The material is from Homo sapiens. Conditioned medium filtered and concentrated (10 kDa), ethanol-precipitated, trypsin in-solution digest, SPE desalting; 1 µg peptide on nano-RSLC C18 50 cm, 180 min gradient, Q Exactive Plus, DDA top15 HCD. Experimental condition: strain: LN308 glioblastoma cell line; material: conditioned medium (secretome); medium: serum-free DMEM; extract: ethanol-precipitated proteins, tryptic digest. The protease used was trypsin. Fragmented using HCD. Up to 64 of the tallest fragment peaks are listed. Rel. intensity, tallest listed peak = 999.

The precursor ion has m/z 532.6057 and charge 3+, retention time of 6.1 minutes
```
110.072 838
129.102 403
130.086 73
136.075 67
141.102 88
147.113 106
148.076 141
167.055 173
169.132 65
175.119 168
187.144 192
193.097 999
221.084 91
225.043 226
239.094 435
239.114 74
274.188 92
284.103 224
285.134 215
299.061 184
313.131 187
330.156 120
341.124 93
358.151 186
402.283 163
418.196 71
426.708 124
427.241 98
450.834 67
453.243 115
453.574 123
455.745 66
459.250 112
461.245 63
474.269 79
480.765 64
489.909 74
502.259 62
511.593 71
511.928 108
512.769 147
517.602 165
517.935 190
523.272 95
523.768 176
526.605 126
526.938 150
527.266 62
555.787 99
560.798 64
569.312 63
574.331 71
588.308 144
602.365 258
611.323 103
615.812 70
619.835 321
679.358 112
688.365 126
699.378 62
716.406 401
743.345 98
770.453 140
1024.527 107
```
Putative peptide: (cam)-YHTINGHNAEVRK
Chance of being right: 0.80
Other possibilities: YH(cam)TINGHNAEVRK [0.05]; something else [0.15]
The doubt is over which residue is modified.
Taxon: Homo sapiens
Fragment assignments (best match):
* 110.072 = imm(H)
* 129.102 = y1-H2O
* 130.086 = y1-NH3
* 136.075 = imm(Y)
* 147.113 = y1
* 193.097 = a1
* 239.114 = int HT
* 330.156 = a2
* 358.151 = b2
* 402.283 = y3
* 427.241 = y7²⁺
* 455.745 = y8²⁺
* 512.769 = y9²⁺
* 526.605 = precursor-H2O³⁺
* 526.938 = precursor-NH3³⁺
* 560.798 = y10-NH3²⁺
* 569.312 = y10²⁺
* 602.365 = y5
* 611.323 = y11-NH3²⁺
* 619.835 = y11²⁺
* 679.358 = y12-H2O²⁺
* 688.365 = y12²⁺
* 699.378 = y6-NH3
* 716.406 = y6
* 743.345 = b6
* 1024.527 = y9